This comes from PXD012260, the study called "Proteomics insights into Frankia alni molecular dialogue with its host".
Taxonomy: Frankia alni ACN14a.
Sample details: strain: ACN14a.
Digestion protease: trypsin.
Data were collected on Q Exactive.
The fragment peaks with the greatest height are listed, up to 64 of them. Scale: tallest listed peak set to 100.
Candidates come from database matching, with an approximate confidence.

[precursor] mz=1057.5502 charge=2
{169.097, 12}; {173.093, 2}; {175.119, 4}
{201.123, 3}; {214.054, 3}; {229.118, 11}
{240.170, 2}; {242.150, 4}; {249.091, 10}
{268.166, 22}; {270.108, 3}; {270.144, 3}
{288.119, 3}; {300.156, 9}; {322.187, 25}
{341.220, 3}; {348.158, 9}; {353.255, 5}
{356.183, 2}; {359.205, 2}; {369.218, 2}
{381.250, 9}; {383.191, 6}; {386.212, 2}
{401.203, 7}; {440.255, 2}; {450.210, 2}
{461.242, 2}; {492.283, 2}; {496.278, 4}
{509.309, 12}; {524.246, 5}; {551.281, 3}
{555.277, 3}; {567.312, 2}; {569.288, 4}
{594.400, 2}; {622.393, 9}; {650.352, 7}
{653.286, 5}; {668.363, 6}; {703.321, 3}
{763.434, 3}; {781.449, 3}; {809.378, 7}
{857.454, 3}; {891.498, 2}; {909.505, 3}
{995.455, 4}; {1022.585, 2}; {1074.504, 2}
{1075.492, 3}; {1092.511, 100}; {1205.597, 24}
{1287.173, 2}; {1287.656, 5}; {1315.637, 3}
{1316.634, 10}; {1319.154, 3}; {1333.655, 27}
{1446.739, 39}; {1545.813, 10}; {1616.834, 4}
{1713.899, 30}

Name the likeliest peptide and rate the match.
LDATPAVIQLPWGVESDFR (99%)

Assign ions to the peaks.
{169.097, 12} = internal PA; {173.093, 2} = internal AT; {175.119, 4} = y1
{201.123, 3} = a2; {214.054, 3} = ?; {229.118, 11} = b2
{240.170, 2} = ?; {242.150, 4} = internal IQ; {249.091, 10} = ?
{268.166, 22} = internal PAV; {270.108, 3} = internal DAT-H2O; {270.144, 3} = internal ATP
{288.119, 3} = internal DAT; {300.156, 9} = b3; {322.187, 25} = y2
{341.220, 3} = internal VIQ; {348.158, 9} = ?; {353.255, 5} = ?
{356.183, 2} = ?; {359.205, 2} = ?; {369.218, 2} = ?
{381.250, 9} = internal PAVI; {383.191, 6} = b4-H2O; {386.212, 2} = ?
{401.203, 7} = b4; {440.255, 2} = ?; {450.210, 2} = ?
{461.242, 2} = ?; {492.283, 2} = ?; {496.278, 4} = ?
{509.309, 12} = internal PAVIQ; {524.246, 5} = y4; {551.281, 3} = b6-H2O
{555.277, 3} = ?; {567.312, 2} = ?; {569.288, 4} = b6
{594.400, 2} = ?; {622.393, 9} = internal PAVIQL; {650.352, 7} = b7-H2O
{653.286, 5} = y5; {668.363, 6} = b7; {703.321, 3} = ?
{763.434, 3} = b8-H2O; {781.449, 3} = b8; {809.378, 7} = y7
{857.454, 3} = y15++; {891.498, 2} = b9-H2O; {909.505, 3} = b9
{995.455, 4} = y8; {1022.585, 2} = b10; {1074.504, 2} = y9-H2O
{1075.492, 3} = y9-NH3; {1092.511, 100} = y9; {1205.597, 24} = y10
{1287.173, 2} = ?; {1287.656, 5} = ?; {1315.637, 3} = y11-H2O
{1316.634, 10} = y11-NH3; {1319.154, 3} = ?; {1333.655, 27} = y11
{1446.739, 39} = y12; {1545.813, 10} = y13; {1616.834, 4} = y14
{1713.899, 30} = y15

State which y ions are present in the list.
y1, y2, y4, y5, y7, y8, y9, y10, y11, y12, y13, y14 and y15.